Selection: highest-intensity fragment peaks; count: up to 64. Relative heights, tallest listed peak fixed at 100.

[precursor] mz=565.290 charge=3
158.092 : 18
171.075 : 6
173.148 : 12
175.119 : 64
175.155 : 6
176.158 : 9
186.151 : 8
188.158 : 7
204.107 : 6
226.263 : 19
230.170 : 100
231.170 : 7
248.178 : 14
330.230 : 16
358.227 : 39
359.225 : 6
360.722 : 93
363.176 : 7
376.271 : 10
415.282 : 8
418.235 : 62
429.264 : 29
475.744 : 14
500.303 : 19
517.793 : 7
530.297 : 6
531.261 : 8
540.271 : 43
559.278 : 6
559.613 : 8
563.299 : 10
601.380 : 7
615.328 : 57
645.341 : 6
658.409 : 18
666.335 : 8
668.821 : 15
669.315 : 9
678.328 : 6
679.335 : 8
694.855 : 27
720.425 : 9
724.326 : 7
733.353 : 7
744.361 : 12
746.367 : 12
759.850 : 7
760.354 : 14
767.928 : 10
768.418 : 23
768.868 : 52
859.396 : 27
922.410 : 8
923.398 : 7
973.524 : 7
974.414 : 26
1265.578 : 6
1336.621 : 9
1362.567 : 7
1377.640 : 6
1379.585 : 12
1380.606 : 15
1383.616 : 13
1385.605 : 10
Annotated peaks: {"158.09": "y1-NH3", "175.12": "y1", "230.17": "intact tag", "330.23": "a1", "358.23": "b1", "360.72": "y4²⁺", "363.18": "y3", "415.28": "internal-K[TMT6plex]G", "418.24": "y5²⁺", "429.26": "b2", "475.74": "y6²⁺", "500.30": "b3", "531.26": "y7-H2O²⁺", "540.27": "y7²⁺", "559.28": "precursor-H2O³⁺", "559.61": "precursor-NH3³⁺", "615.33": "b4", "645.34": "internal-DDK[TMT6plex]G", "666.34": "b8²⁺", "668.82": "y10²⁺", "694.86": "b9²⁺", "720.43": "y4", "744.36": "b5", "859.40": "b6", "974.41": "b7", "1265.58": "y9", "1336.62": "y10"}
Putative peptide: [TMT6plex]-QAADEDDK[TMT6plex]GMR
Confidence: 99%
Also possible: none
Elemental formula: C63[13C]8H118N18[15N]2O25S | Calculated mass: 1692.8507 Da | Matched intensity: 65% | Bonds covered: 10 of 10 | Protein: Protein PRRC2A (PRRC2A, P48634) | Position in protein: 812-822 | Taxon: Homo sapiens | Order taken from the database: none

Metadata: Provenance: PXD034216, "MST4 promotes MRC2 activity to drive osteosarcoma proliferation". The biological source of the sample is Homo sapiens. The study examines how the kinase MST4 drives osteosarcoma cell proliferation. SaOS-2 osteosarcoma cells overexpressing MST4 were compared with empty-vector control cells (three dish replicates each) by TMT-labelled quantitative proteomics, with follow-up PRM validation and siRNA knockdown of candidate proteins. Recorded for this sample: strain: SaOS-2; material: osteosarcoma cells; tmt mix: MST4 overexpression and empty vector control, three replicates each. Protease for the digest: trypsin. Setup: Orbitrap Fusion, HCD.